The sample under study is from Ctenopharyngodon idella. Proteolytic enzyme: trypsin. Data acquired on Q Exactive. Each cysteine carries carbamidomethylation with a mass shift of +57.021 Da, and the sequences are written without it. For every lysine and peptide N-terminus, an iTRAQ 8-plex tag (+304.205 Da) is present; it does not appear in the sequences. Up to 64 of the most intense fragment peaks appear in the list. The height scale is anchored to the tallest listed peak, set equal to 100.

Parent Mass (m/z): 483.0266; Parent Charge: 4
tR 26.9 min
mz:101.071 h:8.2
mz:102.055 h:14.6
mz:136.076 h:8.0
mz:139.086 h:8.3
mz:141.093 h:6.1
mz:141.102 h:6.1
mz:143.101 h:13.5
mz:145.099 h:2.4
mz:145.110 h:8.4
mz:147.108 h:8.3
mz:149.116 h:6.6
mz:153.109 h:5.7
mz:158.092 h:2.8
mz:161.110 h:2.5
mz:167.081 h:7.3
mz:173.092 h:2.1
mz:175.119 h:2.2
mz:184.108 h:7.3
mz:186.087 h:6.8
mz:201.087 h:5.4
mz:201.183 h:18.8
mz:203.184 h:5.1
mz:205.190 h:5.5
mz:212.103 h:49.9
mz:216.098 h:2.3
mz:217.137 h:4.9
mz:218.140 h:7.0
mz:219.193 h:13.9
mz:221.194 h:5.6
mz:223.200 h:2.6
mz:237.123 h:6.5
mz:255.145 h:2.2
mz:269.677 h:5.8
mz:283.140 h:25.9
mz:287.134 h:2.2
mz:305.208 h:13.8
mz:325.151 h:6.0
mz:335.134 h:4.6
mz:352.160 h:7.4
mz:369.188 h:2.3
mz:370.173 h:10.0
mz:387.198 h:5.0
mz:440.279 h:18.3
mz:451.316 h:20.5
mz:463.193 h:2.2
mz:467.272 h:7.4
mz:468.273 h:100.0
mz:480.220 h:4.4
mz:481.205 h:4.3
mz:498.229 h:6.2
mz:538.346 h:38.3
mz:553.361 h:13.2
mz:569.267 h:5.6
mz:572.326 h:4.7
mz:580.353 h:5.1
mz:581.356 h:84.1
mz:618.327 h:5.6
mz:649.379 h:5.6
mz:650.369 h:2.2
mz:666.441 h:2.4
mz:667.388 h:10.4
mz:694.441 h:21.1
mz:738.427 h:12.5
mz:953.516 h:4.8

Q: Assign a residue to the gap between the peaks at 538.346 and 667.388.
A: The step is 129.042; glutamate (E) has residue mass 129.043 and matches it.

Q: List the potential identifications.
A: YLIPNASQAESK 0.98

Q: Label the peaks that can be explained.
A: 101.071 = imm. Q; 102.055 = imm. E; 136.076 = imm. Y; 158.092 = internal NA-CO; 173.092 = internal AE-CO; 184.108 = internal PN-CO; 186.087 = internal NA; 201.087 = internal AE; 212.103 = internal PN; 216.098 = internal SQ; 269.677 = y(2)(2+); 283.140 = internal PNA; 287.134 = internal ASQ; 305.208 = intact tag; 370.173 = internal PNAS; 440.279 = a(1); 451.316 = y(1); 468.273 = b(1); 498.229 = internal PNASQ; 538.346 = y(2); 553.361 = a(2); 569.267 = internal PNASQA; 581.356 = b(2); 618.327 = y(9)(2+); 649.379 = y(3)-H2O; 650.369 = y(3)-NH3; 666.441 = a(3); 667.388 = y(3); 694.441 = b(3); 738.427 = y(4); 953.516 = y(6)